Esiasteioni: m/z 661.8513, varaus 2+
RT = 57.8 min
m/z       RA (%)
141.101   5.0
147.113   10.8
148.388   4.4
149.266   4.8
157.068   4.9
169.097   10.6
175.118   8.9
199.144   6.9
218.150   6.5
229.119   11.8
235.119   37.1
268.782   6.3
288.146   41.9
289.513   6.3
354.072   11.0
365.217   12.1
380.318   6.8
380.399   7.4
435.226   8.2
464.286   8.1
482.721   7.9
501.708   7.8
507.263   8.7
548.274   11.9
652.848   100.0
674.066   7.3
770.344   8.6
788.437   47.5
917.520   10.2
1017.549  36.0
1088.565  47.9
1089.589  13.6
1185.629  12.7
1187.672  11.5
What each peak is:
141.101  PA-CO internal
169.097  PA internal
175.118  y1+
235.119  b2+
288.146  b3-H2O+
507.263  y4+
652.848  precursor-H2O++
788.437  y7+
1017.549  y9+
1088.565  y10+
1185.629  y11+
Peptide: HPATQPLAGFQR, confident
Modifications: none; Chemical formula: C59H91N19O16; Protein match: Elongation factor 4 (lepA, P60930); Protein positions: 281-292; Observed mass: 1321.688 Da; Residues the ladder does not order: T4-Q5, P6-A8, G9-Q11

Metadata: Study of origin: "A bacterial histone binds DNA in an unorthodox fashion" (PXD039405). Sample conditions: organism: Bdellovibrio bacteriovorus; material: cells; extract: whole cell extract; method: Q Exactive, HCD, 120 min gradient. The digesting enzyme was trypsin. Spectra were acquired by HCD fragmentation.